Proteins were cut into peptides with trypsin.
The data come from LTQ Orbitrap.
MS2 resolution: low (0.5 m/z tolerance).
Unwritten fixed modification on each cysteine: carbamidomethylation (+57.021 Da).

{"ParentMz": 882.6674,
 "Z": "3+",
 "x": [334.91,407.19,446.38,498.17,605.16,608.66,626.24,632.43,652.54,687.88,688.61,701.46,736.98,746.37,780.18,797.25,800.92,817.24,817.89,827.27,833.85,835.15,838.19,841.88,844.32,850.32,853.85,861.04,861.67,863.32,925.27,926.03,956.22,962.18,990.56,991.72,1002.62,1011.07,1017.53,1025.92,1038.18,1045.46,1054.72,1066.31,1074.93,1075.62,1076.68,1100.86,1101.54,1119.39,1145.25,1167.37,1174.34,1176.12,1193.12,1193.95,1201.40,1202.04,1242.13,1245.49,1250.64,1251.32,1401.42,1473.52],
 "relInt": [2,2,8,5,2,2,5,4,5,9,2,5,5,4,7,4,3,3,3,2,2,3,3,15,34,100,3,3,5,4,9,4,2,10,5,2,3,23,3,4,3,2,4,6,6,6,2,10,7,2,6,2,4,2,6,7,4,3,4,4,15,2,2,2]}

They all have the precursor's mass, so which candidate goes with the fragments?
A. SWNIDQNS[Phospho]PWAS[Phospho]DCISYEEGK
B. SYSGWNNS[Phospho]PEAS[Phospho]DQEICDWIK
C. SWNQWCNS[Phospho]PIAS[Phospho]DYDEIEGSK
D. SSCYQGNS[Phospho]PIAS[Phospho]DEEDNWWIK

D: SSCYQGNS[Phospho]PIAS[Phospho]DEEDNWWIK. b and y ions matched: 1 for A, 2 for B, 1 for C and 19 for D.

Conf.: confident
Fragment annotation: {"y3": 446.38, "b4": 498.17, "b5": 626.24, "y4": 632.43, "y10-H3PO4^2+": 652.54, "y11-H3PO4^2+": 687.88, "y10^2+": 701.46, "y11^2+": 736.98, "y5": 746.37, "b7": 797.25, "y13^2+": 841.88, "b15-H3PO4^2+": 844.32, "parent-H3PO4^3+": 850.32, "y6": 861.67, "y14^2+": 925.27, "y16-H3PO4^2+": 962.18, "y7": 990.56, "y7 13C": 991.72, "y16^2+": 1011.07, "y17^2+": 1074.93, "b18^2+": 1100.86, "b19^2+": 1193.95, "b11": 1245.49, "b20^2+": 1250.64}